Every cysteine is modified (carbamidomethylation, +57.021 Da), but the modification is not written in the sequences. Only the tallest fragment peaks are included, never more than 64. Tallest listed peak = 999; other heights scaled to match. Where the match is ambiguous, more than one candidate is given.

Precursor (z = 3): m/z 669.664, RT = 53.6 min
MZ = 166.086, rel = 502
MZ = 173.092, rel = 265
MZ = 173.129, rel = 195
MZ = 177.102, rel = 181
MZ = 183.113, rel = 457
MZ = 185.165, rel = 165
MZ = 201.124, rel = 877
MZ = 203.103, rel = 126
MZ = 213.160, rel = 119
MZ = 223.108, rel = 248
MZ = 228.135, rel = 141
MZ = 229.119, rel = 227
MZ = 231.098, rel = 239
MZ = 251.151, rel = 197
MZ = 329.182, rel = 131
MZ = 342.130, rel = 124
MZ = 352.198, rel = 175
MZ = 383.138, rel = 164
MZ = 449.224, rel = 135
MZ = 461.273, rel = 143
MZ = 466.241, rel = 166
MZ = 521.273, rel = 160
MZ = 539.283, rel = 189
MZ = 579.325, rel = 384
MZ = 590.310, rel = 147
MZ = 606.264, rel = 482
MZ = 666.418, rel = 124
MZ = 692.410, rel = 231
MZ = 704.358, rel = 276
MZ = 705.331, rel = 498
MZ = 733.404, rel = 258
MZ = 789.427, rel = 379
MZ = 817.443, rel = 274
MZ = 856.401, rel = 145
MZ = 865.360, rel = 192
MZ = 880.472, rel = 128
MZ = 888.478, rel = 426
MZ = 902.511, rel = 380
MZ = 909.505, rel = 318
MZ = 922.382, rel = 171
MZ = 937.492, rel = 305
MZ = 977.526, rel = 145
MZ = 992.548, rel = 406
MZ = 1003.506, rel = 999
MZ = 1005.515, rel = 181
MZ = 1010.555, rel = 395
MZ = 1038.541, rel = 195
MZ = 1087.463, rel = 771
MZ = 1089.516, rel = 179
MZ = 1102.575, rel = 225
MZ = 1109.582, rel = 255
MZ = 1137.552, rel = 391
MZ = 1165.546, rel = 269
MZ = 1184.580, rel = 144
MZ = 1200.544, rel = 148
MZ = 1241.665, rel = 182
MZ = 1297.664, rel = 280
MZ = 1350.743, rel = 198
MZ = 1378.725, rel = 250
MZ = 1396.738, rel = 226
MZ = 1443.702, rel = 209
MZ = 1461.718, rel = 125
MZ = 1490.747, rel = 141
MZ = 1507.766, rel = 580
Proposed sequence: EVLNTLHIPQNHEVCGF 0.90
Molecular formula: C88H135N25O27S
Share of listed intensity explained: 38%
Bond coverage: 7 of 16
Peptide ends: one end was not made by the enzyme
Ions assigned:
y1: 166.09
y2: 223.11
y3: 383.14
y9: 1087.46
y10: 1200.54
b2: 229.12
b12: 1396.74
b5-18: 539.28
b7-18: 789.43
b8-18: 902.51
b11-18: 1241.67
b12-18: 1378.73
b13-18: 1507.77
a2: 201.12
internal LNT: 329.18
internal TLH: 352.20
internal NTLH: 466.24
internal PQNHE: 606.26
internal PQNHEV: 705.33

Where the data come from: Conditions of this sample: organism: Treponema phagedenis; material: cell pellet. Digestion protease: trypsin. The peptides were measured on Q Exactive.